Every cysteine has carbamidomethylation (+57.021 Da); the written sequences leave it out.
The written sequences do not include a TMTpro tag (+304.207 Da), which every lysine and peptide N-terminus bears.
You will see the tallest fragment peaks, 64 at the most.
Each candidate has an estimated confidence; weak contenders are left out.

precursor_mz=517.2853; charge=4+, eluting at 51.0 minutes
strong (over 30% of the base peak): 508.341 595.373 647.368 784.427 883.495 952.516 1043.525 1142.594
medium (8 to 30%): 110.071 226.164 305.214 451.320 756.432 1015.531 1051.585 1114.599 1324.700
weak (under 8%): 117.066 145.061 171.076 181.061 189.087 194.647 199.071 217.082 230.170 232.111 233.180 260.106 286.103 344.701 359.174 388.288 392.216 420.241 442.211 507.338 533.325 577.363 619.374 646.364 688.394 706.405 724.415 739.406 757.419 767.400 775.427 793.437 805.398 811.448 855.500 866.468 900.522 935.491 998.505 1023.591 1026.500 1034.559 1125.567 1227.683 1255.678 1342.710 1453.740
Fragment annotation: y1 451.320 | y1++ 226.164 | y2 508.341 | y3 595.373 | y4 724.415 | y5 811.448 | y7 1023.591 | y11++ 767.400 | b1 420.241 | b2 533.325 | b3 647.368 | b4 784.427 | b5 883.495 | b6 1043.525 | b7 1142.594 | b8 1255.678 | b9 1342.710 | y3-H2O 577.363 | y4-H2O 706.405 | y5-H2O 793.437 | b5-NH3 866.468 | b6-NH3 1026.500 | b7-NH3 1125.567 | b9-H2O 1324.700 | b10-H2O 1453.740 | a3 619.374 | a4 756.432 | a5 855.500 | a6 1015.531 | a7 1114.599 | a8 1227.683 | internal-SG-CO 117.066 | internal-SG 145.061 | internal-SE-CO 189.087 | internal-SE-H2O 199.071 | internal-SE 217.082 | internal-VC-CO 232.111 | internal-VC 260.106 | internal-VCV 359.174 | immonium H 110.071 | intact tag 305.214
Ranking:
* DLNHVCVISESGK, 99%
Mods: only the fixed ones
Calculated monoisotopic mass: 2065.1123 Da
Mass error: -0.1 ppm
Bond coverage: 12 of 12
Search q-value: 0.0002

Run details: Sample: Rattus norvegicus. Recorded for this sample: material: hippocampus; time: aged (70 weeks old at start); tmt mix: ethanol gavage and water gavage rats; fraction: 1. The digest was prepared with trypsin. Spectra from Q Exactive HF.